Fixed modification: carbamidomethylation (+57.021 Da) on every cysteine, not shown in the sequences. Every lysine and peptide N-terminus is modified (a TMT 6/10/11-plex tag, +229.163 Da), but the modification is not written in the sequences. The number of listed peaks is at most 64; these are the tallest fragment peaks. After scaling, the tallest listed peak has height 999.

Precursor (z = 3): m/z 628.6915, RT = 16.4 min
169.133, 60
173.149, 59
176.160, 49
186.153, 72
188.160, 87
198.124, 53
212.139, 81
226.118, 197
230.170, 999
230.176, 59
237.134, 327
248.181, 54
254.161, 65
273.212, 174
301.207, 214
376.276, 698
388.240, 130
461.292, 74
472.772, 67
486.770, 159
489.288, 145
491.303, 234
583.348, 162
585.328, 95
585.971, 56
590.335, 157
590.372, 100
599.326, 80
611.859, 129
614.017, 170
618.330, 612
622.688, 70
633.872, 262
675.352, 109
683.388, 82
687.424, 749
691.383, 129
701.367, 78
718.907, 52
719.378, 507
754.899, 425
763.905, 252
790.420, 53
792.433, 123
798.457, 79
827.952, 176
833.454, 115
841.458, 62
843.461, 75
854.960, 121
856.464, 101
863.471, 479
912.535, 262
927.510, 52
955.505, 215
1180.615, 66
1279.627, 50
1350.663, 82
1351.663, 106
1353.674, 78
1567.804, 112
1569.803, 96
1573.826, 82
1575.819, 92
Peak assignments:
ion	m/z
internal-PQ-CO	198.12
internal-PQ	226.12
whole tag	230.17
internal-PR	254.16
a1	273.21
b1	301.21
y1	376.28
b2	388.24
a3	461.29
b7 2+	486.77
b3	489.29
y2	491.30
y8 2+	583.35
a4	590.34
y3	590.37
b9 2+	599.33
b4	618.33
p-H2O 3+	622.69
y9 2+	633.87
y4	687.42
a5	691.38
b5-H2O	701.37
b5	719.38
b12 2+	754.90
y12 2+	792.43
y5-NH3	798.46
y6	912.54
b7-NH3	955.51
b9-NH3	1180.62
Proposed sequence: ASTETPRPQPVDK
Certainty: 0.99
Other contenders: -
Modifications: only the fixed ones
Molecular formula: C76[13C]8H140N20[15N]2O26
Calculated mass: 1883.0518 Da
Matched intensity: 66%
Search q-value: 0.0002
Neutral mass: 1883.053 Da

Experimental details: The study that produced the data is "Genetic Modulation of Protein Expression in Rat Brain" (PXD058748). The sample comes from Rattus norvegicus. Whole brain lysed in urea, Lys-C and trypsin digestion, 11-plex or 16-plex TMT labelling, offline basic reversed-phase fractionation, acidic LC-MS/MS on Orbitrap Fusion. Peptides were generated by digestion with trypsin. Fragmentation by HCD; spectra measured on Orbitrap Fusion.